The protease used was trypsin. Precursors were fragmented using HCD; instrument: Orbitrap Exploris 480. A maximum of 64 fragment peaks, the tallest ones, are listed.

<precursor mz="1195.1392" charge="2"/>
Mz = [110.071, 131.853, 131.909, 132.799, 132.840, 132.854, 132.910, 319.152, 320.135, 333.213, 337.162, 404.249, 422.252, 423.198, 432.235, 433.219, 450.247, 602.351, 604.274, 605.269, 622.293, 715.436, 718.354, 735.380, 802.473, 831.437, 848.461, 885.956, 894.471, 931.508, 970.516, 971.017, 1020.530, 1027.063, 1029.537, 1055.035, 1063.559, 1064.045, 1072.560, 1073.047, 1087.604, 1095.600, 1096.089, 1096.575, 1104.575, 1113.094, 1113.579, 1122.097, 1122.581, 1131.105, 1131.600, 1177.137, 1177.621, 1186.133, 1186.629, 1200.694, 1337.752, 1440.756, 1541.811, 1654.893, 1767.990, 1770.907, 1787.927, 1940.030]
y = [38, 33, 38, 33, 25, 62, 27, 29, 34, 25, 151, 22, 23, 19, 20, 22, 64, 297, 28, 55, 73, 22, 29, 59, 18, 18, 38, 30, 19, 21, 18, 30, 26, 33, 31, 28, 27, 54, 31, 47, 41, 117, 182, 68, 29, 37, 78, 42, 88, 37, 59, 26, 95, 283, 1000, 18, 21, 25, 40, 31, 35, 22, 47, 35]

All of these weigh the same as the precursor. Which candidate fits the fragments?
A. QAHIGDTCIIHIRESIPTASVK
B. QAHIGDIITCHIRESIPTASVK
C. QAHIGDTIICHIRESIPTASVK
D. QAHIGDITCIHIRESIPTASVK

Answer: B

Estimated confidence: 99%
Assignments:
1186.629: parent-17^2
602.351: y6
1186.133: parent-18^2
337.162: b3
1095.600: y20^2
1122.581: y21-17^2
1113.579: b21-17^2
622.293: b6
450.247: b4
1131.600: y21^2+i
735.380: b7
605.269: b6-17
1064.045: b20-17^2
1787.927: b16
1122.097: b21^2
1087.604: y10
1541.811: y14
848.461: b8
110.071: Imm-H
1131.105: y21^2
1767.990: y16
1940.030: y18
320.135: b3-17
1027.063: y19^2
1654.893: y15
1072.560: b20^2
885.956: b16-17^2
971.017: y18^2+i
319.152: b3-18
718.354: b7-17
1063.559: b20-18^2
1020.530: b19-17^2
333.213: y3
1440.756: y13
422.252: a4
404.249: y4
433.219: b4-17
1770.907: b16-17
715.436: y7
1337.752: y12
931.508: y9
432.235: b4-18
894.471: b16^2
423.198: int. HIGD
802.473: y8
1200.694: y11
831.437: b8-17
970.516: y18^2